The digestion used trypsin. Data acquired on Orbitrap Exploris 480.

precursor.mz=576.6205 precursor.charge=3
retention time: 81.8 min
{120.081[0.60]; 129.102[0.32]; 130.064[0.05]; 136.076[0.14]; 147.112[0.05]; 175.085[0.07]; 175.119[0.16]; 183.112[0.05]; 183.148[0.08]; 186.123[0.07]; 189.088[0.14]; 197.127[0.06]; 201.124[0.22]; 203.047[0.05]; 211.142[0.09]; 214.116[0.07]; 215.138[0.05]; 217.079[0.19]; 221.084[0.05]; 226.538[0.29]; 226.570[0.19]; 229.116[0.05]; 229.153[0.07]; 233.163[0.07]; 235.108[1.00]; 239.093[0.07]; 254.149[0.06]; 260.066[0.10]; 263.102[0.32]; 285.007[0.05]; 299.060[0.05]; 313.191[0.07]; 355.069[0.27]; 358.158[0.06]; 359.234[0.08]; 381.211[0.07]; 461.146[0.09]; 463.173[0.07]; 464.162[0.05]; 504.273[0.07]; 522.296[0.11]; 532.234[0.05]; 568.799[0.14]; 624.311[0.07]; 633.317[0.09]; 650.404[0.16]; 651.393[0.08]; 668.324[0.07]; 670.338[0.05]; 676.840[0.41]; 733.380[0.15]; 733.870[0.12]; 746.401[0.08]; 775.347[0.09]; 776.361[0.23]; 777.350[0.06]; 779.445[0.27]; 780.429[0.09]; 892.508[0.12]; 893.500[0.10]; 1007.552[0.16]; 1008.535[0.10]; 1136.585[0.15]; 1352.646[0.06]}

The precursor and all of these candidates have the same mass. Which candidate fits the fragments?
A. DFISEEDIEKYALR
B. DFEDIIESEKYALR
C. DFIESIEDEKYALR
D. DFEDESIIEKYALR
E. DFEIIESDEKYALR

Choice A (DFISEEDIEKYALR).

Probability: 0.99
Ion assignments: 120.081 = immonium F, 136.076 = immonium Y, 175.119 = y(1), 183.112 = int. IS-H2O, 189.088 = int. SE-CO, 201.124 = int. IS, 217.079 = int. SE, 229.116 = int. DI, 235.108 = a(2), 263.102 = b(2), 358.158 = int. EDI, 359.234 = y(3), 461.146 = int. SEED, 504.273 = y(8)++, 522.296 = y(4), 568.799 = y(9)++, 624.311 = y(10)-H2O++, 633.317 = y(10)++, 650.404 = y(5), 668.324 = y(11)-NH3++, 676.840 = y(11)++, 733.380 = y(12)++, 779.445 = y(6), 892.508 = y(7), 1007.552 = y(8), 1136.585 = y(9), 1352.646 = y(11)